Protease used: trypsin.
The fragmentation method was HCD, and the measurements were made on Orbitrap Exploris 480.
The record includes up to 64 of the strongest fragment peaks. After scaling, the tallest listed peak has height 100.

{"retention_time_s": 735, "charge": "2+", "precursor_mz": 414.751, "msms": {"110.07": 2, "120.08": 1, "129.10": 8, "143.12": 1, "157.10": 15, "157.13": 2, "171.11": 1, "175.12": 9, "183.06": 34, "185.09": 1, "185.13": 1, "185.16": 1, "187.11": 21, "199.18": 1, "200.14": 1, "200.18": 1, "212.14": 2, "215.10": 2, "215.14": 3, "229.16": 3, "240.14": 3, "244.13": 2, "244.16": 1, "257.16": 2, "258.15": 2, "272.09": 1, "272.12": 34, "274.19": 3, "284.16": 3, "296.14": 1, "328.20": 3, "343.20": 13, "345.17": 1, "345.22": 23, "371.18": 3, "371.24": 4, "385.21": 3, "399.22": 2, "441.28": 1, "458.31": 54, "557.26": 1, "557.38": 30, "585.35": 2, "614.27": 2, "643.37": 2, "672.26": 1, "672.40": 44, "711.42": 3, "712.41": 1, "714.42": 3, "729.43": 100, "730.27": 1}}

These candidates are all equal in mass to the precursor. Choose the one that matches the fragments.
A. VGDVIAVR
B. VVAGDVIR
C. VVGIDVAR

Choice A (VGDVIAVR).

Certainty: very strong, 99%
Fragment assignments:
129.10,a2
143.12,internal AV-CO
157.10,b2
157.13,internal IA-CO
171.11,internal AV
175.12,y1
185.13,internal IA
187.11,internal DV-CO
215.10,internal DV
244.13,a3
257.16,y2-NH3
272.12,b3
274.19,y2
328.20,y3-NH3
345.22,y3
385.21,internal GDVI
399.22,internal DVIA
441.28,y4-NH3
458.31,y4
557.38,y5
672.40,y6
711.42,y7-H2O
712.41,y7-NH3
729.43,y7